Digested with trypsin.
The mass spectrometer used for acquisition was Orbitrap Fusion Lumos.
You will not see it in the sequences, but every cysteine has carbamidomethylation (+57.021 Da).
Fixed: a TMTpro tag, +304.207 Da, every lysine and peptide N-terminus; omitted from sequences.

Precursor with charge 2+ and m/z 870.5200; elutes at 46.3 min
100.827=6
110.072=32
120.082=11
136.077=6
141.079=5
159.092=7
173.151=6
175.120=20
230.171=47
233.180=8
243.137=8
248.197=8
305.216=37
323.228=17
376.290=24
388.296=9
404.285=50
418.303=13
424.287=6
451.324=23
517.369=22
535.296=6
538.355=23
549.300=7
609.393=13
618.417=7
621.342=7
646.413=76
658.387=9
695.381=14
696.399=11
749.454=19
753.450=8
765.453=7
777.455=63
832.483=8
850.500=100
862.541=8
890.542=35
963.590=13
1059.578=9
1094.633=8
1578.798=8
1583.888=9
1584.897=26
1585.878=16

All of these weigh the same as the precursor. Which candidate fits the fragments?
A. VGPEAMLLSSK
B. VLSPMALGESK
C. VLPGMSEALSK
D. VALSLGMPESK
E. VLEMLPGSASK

E.

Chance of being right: 0.99
Peak identities:
- 451.324: y1
- 538.355: y2
- 609.393: y3
- 753.450: y5
- 850.500: y6
- 963.590: y7
- 1094.633: y8
- 404.285: b1
- 517.369: b2
- 646.413: b3
- 777.455: b4
- 890.542: b5
- 832.483: y6-H2O
- 376.290: a1
- 618.417: a3
- 862.541: a5
- 243.137: internal LE
- 305.216: whole tag